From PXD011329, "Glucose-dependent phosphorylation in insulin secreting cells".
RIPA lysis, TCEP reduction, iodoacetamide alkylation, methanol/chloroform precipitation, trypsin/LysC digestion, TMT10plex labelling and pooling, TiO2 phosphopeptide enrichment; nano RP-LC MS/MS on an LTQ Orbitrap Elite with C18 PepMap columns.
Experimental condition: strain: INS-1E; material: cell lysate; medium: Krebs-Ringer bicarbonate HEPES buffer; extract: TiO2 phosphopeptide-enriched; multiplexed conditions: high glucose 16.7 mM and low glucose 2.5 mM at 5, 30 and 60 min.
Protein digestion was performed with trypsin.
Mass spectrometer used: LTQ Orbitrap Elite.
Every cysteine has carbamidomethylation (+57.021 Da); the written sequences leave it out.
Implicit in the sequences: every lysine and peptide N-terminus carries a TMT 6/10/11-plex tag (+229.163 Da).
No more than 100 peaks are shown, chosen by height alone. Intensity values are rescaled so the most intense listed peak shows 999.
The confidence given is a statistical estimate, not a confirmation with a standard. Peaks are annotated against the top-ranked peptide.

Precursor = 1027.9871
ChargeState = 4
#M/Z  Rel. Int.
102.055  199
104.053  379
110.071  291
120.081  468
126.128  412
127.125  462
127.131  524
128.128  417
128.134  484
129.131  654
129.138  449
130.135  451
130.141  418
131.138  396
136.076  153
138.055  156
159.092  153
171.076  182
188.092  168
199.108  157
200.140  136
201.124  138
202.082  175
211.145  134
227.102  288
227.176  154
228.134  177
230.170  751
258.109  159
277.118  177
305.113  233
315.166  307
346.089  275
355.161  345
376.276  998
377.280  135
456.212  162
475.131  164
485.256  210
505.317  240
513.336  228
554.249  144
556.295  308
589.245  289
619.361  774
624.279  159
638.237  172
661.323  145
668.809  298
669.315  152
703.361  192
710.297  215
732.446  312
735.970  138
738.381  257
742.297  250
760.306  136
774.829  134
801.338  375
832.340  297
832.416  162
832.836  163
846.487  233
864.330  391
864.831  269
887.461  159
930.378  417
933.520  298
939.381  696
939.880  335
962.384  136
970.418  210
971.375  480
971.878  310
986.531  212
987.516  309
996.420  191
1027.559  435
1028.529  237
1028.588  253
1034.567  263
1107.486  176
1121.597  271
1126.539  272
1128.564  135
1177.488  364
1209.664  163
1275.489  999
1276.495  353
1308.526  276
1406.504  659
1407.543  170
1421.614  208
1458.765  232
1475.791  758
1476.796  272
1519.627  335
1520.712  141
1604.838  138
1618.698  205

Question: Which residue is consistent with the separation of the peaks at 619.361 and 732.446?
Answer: The spacing of 113.085 matches leucine or isoleucine (L/I), whose residue mass is 113.084.

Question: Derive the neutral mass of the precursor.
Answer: 4107.919 Da, obtained as 4 × (m/z − 1.00728).

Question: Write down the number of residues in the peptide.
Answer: 33 amino acid residues.

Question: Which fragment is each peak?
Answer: 376.276 y1 +K; 505.317 y2 +E; 619.361 y3 +N; 732.446 y4 +L; 846.487 y5 +N; 933.520 y6 +S; 1034.567 y7 +T; 1121.597 y8 +S; 738.381 y11^2 +PEQ; 801.338 b5; 930.378 b6 +E; 1406.504 b10; 485.256 b3-H3PO4; 556.295 b4-H3PO4; 703.361 b5-H3PO4; 1177.488 b9-H3PO4; 1308.526 b10-H3PO4; 1421.614 b11-H3PO4; 315.166 SNL internal; 346.089 DDD internal; 355.161 PEQ internal; 475.131 EDDD internal; 102.055 Imm-E; 104.053 Imm-M; 120.081 Imm-F; 230.170 tag ion; 126.128 tag reporter; 127.125 tag reporter; 127.131 tag reporter; 128.128 tag reporter; 128.134 tag reporter; 129.131 tag reporter; 129.138 tag reporter; 130.135 tag reporter; 130.141 tag reporter; 131.138 tag reporter; 377.280 y1 iso1

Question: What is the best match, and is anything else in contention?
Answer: EGS[+79.9663]AFEDDDMLVSTSASNLLLEPEQSTSNLNEK (near certain)

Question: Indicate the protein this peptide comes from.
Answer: RAD21 homolog (S. pombe) (Rad21, A0A8I6ANZ0), residues 173 to 205.

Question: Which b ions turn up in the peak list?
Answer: b5, b6 and b10.